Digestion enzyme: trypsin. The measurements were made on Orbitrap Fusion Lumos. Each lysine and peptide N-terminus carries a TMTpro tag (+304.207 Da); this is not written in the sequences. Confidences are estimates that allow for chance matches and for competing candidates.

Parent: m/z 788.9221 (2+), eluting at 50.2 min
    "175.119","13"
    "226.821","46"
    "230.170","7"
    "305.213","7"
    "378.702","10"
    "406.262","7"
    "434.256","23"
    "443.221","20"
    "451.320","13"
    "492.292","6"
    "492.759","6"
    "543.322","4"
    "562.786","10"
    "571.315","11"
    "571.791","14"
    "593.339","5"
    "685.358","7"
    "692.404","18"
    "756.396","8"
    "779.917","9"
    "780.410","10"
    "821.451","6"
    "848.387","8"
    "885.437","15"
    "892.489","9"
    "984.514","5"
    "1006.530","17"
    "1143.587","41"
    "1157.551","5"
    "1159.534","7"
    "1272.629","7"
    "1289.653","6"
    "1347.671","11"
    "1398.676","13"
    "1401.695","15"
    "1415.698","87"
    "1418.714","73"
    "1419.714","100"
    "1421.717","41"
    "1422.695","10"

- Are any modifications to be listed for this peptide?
  No.

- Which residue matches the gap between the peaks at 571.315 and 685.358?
  A gap of 114.043 fits asparagine (N), residue mass 114.043.

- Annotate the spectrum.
  175.119 y1 | 305.213 intact tag | 406.262 a1 | 434.256 b1 | 443.221 b5++ | 492.292 y4 | 492.759 b6++ | 543.322 a2 | 562.786 b8-H2O++ | 571.315 b2 | 571.791 b8++ | 593.339 y5 | 685.358 b3 | 692.404 y6 | 756.396 b4 | 779.917 prec-H2O++ | 780.410 prec-NH3++ | 821.451 y7 | 885.437 b5 | 892.489 y8 | 984.514 b6 | 1006.530 y9 | 1143.587 y10 | 1289.653 b9

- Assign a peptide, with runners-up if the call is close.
  EHNAEVTGFIR (99%)

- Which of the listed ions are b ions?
  b1, b2, b3, b4, b5, b6, b8 and b9.

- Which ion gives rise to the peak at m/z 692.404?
  m/z 692.404 = y6; the last 6 residues (VTGFIR), charge 1+.